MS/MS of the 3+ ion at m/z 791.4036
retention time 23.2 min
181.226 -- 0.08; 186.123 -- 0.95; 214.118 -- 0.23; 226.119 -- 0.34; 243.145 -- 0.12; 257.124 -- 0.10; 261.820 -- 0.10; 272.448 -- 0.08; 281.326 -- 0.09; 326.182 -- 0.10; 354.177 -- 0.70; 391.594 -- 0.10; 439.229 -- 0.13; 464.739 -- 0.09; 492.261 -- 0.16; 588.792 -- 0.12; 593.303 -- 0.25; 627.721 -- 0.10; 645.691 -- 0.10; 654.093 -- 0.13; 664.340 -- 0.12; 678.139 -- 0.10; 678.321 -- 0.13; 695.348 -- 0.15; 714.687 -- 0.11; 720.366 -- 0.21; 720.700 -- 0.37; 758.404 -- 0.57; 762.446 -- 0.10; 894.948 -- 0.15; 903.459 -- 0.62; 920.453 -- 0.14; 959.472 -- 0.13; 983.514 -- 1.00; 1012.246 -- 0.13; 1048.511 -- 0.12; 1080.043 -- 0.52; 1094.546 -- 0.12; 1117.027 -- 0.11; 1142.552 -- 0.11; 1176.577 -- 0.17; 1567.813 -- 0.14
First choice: NVPGAQPAAAQQQQPQPEEQKK (90%)
Modifications: none
Molecular formula: C100H162N32O35
Error: +0.4 ppm
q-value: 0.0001
Protein match: Dolichyl-phosphate-mannose--protein mannosyltransferase (CTHT_0008630, G0S039)
Protein positions: 23-44
Residues whose order the peaks leave open: N1-V2, P3-A5, A8-Q14, P15-Q16, P17-K22
Assignments: a2 186.123 | b2 214.118 | int(QP) 226.119 | int(QQ) 257.124 | int(QQP) 354.177 | b5 439.229 | y8++ 492.261 | b7 664.340 | y20+++ 720.366 | y20+++ M+1 720.700 | y6 758.404 | y16-NH3++ 894.948 | y16++ 903.459 | y8 983.514 | y20++ 1080.043 | y9-NH3 1094.546

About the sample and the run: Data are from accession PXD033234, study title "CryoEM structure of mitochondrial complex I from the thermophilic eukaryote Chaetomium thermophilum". Biological source: Thermochaetoides thermophila. Recorded for this sample: material: purified mitochondrial complex I. Proteins were subjected to digestion with trypsin. How were the spectra acquired? On Orbitrap Fusion Lumos, using HCD.